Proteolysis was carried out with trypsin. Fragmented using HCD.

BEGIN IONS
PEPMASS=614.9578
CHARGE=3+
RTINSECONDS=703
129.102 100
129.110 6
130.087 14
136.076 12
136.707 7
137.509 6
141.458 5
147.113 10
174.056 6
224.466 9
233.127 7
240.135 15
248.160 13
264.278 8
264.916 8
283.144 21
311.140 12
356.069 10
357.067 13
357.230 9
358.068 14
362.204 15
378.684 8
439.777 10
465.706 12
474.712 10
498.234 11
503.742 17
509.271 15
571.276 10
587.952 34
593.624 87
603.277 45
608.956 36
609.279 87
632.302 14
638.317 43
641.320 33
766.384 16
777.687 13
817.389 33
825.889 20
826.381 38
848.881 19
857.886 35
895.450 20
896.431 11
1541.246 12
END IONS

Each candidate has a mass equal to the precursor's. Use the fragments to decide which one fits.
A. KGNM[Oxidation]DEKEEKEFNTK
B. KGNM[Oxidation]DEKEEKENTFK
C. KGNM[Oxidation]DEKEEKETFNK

(A)
Series b and y, matched ions: 11 for A, 9 for B and 9 for C.

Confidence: near certain, 99%
Peak identities:
y1: 147.113
y2: 248.160
y3: 362.204
y4: 509.271
y5: 638.317
y7: 895.450
y10 2+: 641.320
y14 2+: 857.886
b8 2+: 474.712
b10 2+: 603.277
b14 2+: 848.881
y1-H2O: 129.102
y1-NH3: 130.087
y8-H2O 2+: 503.742
y14-CH4SO 2+: 825.889
b3-NH3: 283.144
b5-CH4SO: 498.234
b8-H2O 2+: 465.706
precursor-CH4SO 3+: 593.624
precursor-H2O 3+: 608.956
precursor-NH3 3+: 609.279